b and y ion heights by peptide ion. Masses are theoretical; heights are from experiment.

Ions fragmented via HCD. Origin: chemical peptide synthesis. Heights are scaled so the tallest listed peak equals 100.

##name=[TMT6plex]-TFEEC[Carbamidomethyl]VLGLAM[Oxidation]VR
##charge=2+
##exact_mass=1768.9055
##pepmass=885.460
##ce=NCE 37
ProductMz  I [%]      ion
--------------------------------
175.12     96         y(1)
274.19     39         y(2)
331.22     100        b(1)
421.22     3          y(3)
478.29     43         b(2)
492.26     5          y(4)
605.34     2          y(5)
607.33     74         b(3)
662.37     11         y(6)
736.37     61         b(4)
775.45     8          y(7)
874.52     5          y(8)
896.40     93         b(5)
995.47     97         b(6)
1034.55    6          y(9)
1108.55    58         b(7)
1163.59    5          y(10)
1165.58    94         b(8)
1278.66    35         b(9)
1292.63    5          y(11)
1349.70    29         b(10)
1439.70    6          y(12)
1496.73    1          b(11)
1595.80    2          b(12)
//

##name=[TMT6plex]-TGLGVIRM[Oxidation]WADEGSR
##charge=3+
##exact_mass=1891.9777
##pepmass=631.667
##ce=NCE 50
ProductMz  I [%]      ion
--------------------------------
175.12     51         y(1)
262.15     5          y(2)
319.17     38         y(3)
331.22     17         b(1)
388.24     31         b(2)
448.22     59         y(4)
463.80     8          b(7)²⁺
501.32     31         b(3)
558.34     100        b(4)
563.24     8          y(5)
634.28     11         y(6)
657.41     47         b(5)
770.50     13         b(6)
820.36     10         y(7)
//

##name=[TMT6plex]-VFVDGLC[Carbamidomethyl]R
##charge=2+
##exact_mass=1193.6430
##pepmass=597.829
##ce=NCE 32
ProductMz  I [%]      ion
--------------------------------
175.12     33         y(1)
329.24     30         b(1)
335.15     3          y(2)
476.31     16         b(2)
505.26     100        y(4)
575.38     10         b(3)
620.28     6          y(5)
690.40     62         b(4)
719.35     6          y(6)
747.42     26         b(5)
860.51     19         b(6)
866.42     33         y(7)
1020.54    9          b(7)
//

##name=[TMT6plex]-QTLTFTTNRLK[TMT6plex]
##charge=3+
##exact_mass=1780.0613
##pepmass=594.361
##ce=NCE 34
ProductMz  I [%]      ion
--------------------------------
120.08     30         Imm-F
323.23     10         y(3)²⁺
358.23     46         b(1)
376.28     100        y(1)
380.26     14         y(4)²⁺
430.78     8          y(5)²⁺
459.28     30         b(2)
481.30     8          y(6)²⁺
489.36     64         y(2)
554.84     12         y(7)²⁺
572.36     36         b(3)
605.36     18         y(8)²⁺
646.86     44         b(9)²⁺
661.90     26         y(9)²⁺
673.41     48         b(4)
703.40     14         b(10)²⁺
712.43     98         y(10)²⁺
820.48     26         b(5)
921.52     16         b(6)
961.60     6          y(6)
1209.72    4          y(8)
//

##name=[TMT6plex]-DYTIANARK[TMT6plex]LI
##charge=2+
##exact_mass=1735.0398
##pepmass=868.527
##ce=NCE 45
ProductMz  I [%]      ion
--------------------------------
345.20     100        b(1)
508.26     30         b(2)
567.81     5          b(8)²⁺
602.44     13         y(3)
609.31     43         b(3)
722.39     20         b(4)
793.43     16         b(5)
907.47     10         b(6)
943.62     5          y(6)
978.51     6          b(7)
1014.66    9          y(7)
1391.86    12         y(10)
//

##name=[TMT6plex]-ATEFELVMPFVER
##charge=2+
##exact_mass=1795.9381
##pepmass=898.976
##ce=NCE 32
ProductMz  I [%]      ion
--------------------------------
175.12     98         y(1)
301.21     68         b(1)
304.16     11         y(2)
402.26     36         b(2)
531.30     71         b(3)
647.35     50         y(5)
678.37     32         b(4)
778.39     55         y(6)
807.41     78         b(5)
877.46     67         y(7)
920.49     75         b(6)
990.54     44         y(8)
1019.56    100        b(7)
1119.59    27         y(9)
1150.60    71         b(8)
1266.66    35         y(10)
1395.70    12         y(11)
1496.75    23         y(12)
1622.83    11         b(12)
//

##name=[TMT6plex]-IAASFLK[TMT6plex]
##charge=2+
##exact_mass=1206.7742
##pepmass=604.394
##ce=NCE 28
ProductMz  I [%]      ion
--------------------------------
343.25     100        b(1)
376.28     44         y(1)
414.29     50         b(2)
485.33     40         b(3)
489.36     24         y(2)
572.36     23         b(4)
636.43     24         y(3)
719.43     18         b(5)
723.46     46         y(4)
794.50     29         y(5)
832.51     21         b(6)
865.53     99         y(6)
//

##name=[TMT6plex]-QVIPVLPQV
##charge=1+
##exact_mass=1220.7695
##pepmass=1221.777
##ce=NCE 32
ProductMz  I [%]      ion
--------------------------------
246.14     1          y(2)
343.20     25         y(3)
358.23     22         b(1)
456.28     4          y(4)
457.30     63         b(2)
570.38     100        b(3)
652.40     7          y(6)
667.43     7          b(4)
765.49     3          y(7)
766.50     40         b(5)
879.59     37         b(6)
1104.70    1          b(8)
//

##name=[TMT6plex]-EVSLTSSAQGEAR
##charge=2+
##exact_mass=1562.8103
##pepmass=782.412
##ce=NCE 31
ProductMz  I [%]      ion
--------------------------------
175.12     37         y(1)
246.16     82         y(2)
359.21     87         b(1)
432.22     11         y(4)
458.28     58         b(2)
545.31     44         b(3)
560.28     7          y(5)
631.32     11         y(6)
658.40     45         b(4)
718.35     14         y(7)
759.45     42         b(5)
805.38     38         y(8)
846.48     21         b(6)
906.43     60         y(9)
933.51     24         b(7)
1004.55    26         b(8)
1019.51    35         y(10)
1106.54    100        y(11)
1132.60    27         b(9)
1189.63    10         b(10)
1205.61    90         y(12)
1318.67    60         b(11)
1389.71    22         b(12)
//

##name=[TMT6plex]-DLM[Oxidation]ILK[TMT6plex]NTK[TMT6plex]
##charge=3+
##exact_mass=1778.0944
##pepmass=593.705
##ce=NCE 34
ProductMz  I [%]      ion
--------------------------------
345.20     100        b(1)
376.28     50         y(1)
458.28     32         b(2)
474.82     36         y(4)²⁺
477.32     23         y(2)
531.36     45         y(5)²⁺
587.90     32         y(6)²⁺
591.37     41         y(3)
594.87     18         b(6)²⁺
605.32     14         b(3)
661.42     5          y(7)²⁺
717.96     14         y(8)²⁺
//

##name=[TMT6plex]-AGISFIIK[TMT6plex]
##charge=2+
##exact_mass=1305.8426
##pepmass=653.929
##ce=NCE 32
ProductMz  I [%]      ion
--------------------------------
301.21     50         b(1)
358.23     36         b(2)
376.28     94         y(1)
471.31     74         b(3)
489.36     60         y(2)
558.34     41         b(4)
602.44     38         y(3)
705.41     47         b(5)
749.51     37         y(4)
818.50     77         b(6)
836.54     100        y(5)
931.58     57         b(7)
949.63     23         y(6)
1006.65    58         y(7)
//